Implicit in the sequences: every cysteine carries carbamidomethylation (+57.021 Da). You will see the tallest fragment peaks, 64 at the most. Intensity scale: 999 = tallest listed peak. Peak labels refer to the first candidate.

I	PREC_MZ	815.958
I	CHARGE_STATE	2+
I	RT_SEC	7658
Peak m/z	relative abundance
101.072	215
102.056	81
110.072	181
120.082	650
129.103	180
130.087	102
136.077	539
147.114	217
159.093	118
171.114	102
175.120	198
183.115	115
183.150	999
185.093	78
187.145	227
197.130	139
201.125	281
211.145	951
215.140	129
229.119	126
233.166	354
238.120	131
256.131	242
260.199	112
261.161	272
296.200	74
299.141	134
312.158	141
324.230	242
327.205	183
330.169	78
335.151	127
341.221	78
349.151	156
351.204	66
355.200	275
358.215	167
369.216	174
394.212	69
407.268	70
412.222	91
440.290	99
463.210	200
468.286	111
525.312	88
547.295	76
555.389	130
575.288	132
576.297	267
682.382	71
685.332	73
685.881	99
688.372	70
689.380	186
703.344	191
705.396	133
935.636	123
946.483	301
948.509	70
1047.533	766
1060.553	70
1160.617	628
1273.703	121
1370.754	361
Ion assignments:
1047.53  y8
120.08  Imm-F
1160.62  y9
1370.75  y11
233.17  a2
946.48  y7
261.16  b2
576.30  y4
324.23  int(PII)
101.07  Imm-Q
463.21  y3
175.12  y1
689.38  y5
358.22  b3
335.15  y2
1273.70  y10
685.88  y11^2
102.06  Imm-E
682.38  int(PIITEQ)
Putative peptide: IFPIITEQIIQCR
Conf.: 0.99
Modified residues: only the fixed ones
Chemical formula: C74H123N19O20S
Calculated mass: 1629.8912 Da
Share of listed intensity explained: 40%
Backbone bonds with an ion: 10 of 12
Measured neutral mass: 1629.901 Da

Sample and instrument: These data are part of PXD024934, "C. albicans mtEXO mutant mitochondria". Sample species: Candida albicans. The sample: material: isolated mitochondria; extract: FASP trypsin digest. The proteins were cleaved with trypsin. Spectra were recorded on LTQ Orbitrap Elite using HCD fragmentation.